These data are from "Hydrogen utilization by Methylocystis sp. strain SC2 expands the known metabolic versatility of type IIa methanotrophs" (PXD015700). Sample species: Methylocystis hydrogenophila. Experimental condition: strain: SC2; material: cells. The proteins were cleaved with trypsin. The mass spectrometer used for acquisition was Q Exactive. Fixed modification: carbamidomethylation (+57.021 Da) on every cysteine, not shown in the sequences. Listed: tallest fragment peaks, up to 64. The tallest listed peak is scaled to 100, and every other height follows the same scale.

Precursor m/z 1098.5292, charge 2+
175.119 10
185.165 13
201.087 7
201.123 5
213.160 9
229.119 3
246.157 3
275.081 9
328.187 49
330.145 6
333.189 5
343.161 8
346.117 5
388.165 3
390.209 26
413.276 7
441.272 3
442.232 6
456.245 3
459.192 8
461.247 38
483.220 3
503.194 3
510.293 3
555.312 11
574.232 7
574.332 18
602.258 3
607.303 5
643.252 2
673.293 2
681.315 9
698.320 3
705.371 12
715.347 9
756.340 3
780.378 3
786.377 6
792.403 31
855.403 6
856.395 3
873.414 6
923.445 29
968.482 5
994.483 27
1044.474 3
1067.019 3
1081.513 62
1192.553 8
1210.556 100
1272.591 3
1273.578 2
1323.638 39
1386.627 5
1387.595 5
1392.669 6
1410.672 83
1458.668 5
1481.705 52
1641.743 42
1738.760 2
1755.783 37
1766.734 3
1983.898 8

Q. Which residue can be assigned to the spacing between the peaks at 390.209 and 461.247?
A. Here the gap is 71.038, a match for alanine (A) with its residue mass of 71.037.

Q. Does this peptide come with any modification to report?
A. No, none to report.

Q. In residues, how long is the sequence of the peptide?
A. The peptide has 21 residues.

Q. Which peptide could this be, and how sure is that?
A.
* IVDLNCASIESAMSMIAGSAR 0.99

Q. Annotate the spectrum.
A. y(1) = 175.119, y(2) = 246.157, y(3) = 333.189, y(4) = 390.209, y(5) = 461.247, y(6) = 574.332, y(7) = 705.371, y(8) = 792.403, y(9) = 923.445, y(10) = 994.483, y(11) = 1081.513, y(12) = 1210.556, y(13) = 1323.638, y(14) = 1410.672, y(15) = 1481.705, y(16) = 1641.743, y(17) = 1755.783, y(19) = 1983.898, b(2) = 213.160, b(3) = 328.187, b(4) = 441.272, b(5) = 555.312, b(6) = 715.347, b(7) = 786.377, b(8) = 873.414, y(12)-H2O = 1192.553, y(14)-H2O = 1392.669, y(17)-NH3 = 1738.760, b(6)-NH3 = 698.320, b(8)-H2O = 855.403, b(8)-NH3 = 856.395, b(9)-H2O = 968.482, a(2) = 185.165, a(4) = 413.276, SI internal = 201.123, DL internal = 229.119, NC internal = 275.081, DLN internal = 343.161, NCA internal = 346.117, LNC internal = 388.165, VDLN internal = 442.232, DLNC internal = 503.194

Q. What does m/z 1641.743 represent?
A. The signal at m/z 1641.743 is annotated y(16): the last 16 residues (CASIESAMSMIAGSAR), charge 1+.